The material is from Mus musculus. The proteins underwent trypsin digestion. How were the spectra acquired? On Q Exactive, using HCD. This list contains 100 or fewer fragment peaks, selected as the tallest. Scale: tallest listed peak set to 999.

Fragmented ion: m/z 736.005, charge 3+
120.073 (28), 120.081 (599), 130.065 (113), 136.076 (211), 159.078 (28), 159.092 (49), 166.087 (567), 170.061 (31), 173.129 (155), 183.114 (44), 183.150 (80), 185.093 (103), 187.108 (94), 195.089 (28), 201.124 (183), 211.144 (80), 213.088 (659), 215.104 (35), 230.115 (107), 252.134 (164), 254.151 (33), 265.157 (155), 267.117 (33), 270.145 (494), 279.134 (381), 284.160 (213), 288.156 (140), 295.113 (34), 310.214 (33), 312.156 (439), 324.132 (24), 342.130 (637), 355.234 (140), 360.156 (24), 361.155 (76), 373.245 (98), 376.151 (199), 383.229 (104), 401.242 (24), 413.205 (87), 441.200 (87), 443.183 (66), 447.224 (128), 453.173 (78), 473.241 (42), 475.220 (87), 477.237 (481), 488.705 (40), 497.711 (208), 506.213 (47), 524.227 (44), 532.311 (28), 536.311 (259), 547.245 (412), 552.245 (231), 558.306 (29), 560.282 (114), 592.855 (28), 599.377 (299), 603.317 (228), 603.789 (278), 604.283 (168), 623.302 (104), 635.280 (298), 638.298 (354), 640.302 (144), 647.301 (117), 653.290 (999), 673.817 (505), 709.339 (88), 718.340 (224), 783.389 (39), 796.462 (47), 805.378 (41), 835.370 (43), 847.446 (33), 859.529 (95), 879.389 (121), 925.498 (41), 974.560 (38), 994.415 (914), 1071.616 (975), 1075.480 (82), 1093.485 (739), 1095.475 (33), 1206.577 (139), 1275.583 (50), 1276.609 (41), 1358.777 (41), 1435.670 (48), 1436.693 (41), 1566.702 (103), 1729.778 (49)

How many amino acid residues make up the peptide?
20 residues.

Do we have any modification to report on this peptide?
None to report.

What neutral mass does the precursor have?
2204.993 Da, which is the difference m/z − 1.00728 multiplied by 3.

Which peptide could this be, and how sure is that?
HGEEVTPEDVLSAAMYPDVF
Probability: 0.99

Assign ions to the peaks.
653.290 = b(6) | 994.415 = b(9) | 1093.485 = b(10) | 213.088 = PD internal | 342.130 = PED internal | 120.081 = Imm-F | 166.087 = y(1) | 673.817 = b(13)-H2O++ | 477.237 = y(4) | 312.156 = PDV internal | 547.245 = b(10)++ | 638.298 = b(12)-H2O++ | 635.280 = b(6)-H2O | 603.789 = b(11)++ | 552.245 = b(5) | 718.340 = b(14)++ | 136.076 = Imm-Y | 497.711 = b(9)++ | 376.151 = YPD internal | 201.124 = VT internal | 173.129 = VT-CO internal | 265.157 = y(2) | 640.302 = y(5) | 1206.577 = b(11) | 879.389 = b(8) | 647.301 = b(12)++ | 230.115 = SAA internal | 185.093 = PD-CO internal | 1566.702 = b(15) | 187.108 = DV-CO internal | 709.339 = b(14)-H2O++ | 475.220 = YPDV internal | 441.200 = PEDV internal | 1075.480 = b(10)-H2O | 453.173 = b(4) | 361.155 = SAAM internal | 1275.583 = b(12)-H2O | 1729.778 = b(16) | 1435.670 = b(14) | 183.114 = VT-H2O internal | 488.705 = b(9)-H2O++ | 215.104 = DV internal | 295.113 = MY internal | 267.117 = MY-CO internal | 159.078 = SA internal | 195.089 = b(2) | 324.132 = b(3)

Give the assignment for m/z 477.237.
The signal at m/z 477.237 corresponds to y(4), namely the last 4 residues (PDVF), charge 1+.